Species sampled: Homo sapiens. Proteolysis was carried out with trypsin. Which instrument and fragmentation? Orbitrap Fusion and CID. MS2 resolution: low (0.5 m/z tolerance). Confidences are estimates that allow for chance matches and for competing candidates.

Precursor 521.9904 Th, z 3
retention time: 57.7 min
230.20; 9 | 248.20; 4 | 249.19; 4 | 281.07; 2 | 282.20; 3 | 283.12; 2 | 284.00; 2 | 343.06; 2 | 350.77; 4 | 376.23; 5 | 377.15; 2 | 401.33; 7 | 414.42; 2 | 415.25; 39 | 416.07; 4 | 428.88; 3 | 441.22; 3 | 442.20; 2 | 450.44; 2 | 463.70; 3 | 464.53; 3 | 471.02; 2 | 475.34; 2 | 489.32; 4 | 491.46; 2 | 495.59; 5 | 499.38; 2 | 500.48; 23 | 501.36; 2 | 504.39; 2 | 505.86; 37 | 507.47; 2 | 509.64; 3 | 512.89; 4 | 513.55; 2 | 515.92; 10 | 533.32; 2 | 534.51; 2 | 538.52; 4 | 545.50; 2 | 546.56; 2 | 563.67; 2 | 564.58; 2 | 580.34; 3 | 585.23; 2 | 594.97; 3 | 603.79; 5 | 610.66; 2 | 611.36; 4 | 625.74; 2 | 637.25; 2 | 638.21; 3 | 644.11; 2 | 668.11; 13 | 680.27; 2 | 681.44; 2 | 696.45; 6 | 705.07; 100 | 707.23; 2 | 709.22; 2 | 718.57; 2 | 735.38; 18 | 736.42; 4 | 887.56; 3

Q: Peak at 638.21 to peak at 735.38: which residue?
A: The difference is 97.17, which corresponds to proline (P), residue mass 97.05.

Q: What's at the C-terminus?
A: Lysine, symbol K.

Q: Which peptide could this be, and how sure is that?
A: [TMT6plex]-LK[TMT6plex]EPC[Methylthio]LK[TMT6plex], probability 99%

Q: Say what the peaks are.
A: 376.23 [y1+ +K[TMT6plex]]; 489.32 [y2+ +L]; 638.21 [y3+ +C[Methylthio]]; 735.38 [y4+ +P]; 611.36 [y6++ +K[TMT6plex]E]; 415.25 [b3++ +[TMT6plex]-LK[TMT6plex]E]; 594.97 [b6++ +PC[Methylthio]L]; 515.92 [prec-H2O+++]; 736.42 [y4+ 13C]

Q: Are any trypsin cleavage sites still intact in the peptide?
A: 1, namely after K2.